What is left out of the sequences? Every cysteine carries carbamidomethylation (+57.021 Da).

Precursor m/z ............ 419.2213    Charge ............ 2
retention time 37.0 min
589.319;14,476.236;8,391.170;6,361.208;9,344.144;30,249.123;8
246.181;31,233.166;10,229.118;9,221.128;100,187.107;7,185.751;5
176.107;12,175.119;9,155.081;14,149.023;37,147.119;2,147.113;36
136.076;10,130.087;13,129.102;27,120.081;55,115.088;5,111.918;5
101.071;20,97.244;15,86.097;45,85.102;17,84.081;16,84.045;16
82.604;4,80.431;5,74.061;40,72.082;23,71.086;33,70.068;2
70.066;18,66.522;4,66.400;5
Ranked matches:
  TFLDDVK 0.99
Modifications: none
Calculated mass: 836.4280 Da
Error: +0.1 ppm
Backbone bonds with an ion: 5 of 6
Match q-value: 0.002
From protein: Complement component C9 (C9, Q62930)
Observed mass: 836.428 Da
Order not shown by the fragments: T1-F2
Fragment matches: imm(V) 72.082 | a1 74.061 | imm(K-NH3) 84.081 | imm(L/I) 86.097 | imm(F) 120.081 | y1-H2O 129.102 | y1-NH3 130.087 | y1 147.113 | a2 221.128 | LD internal 229.118 | y2 246.181 | b2 249.123 | LDD internal 344.144 | y3 361.208 | y4 476.236 | y5 589.319

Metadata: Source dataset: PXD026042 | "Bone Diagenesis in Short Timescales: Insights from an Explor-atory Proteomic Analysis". The biological source of the sample is Rattus rattus. The sample: material: limb bone; extract: acid-insoluble guanidine hydrochloride extract. The digesting enzyme was trypsin. Acquisition was done on Q Exactive HF.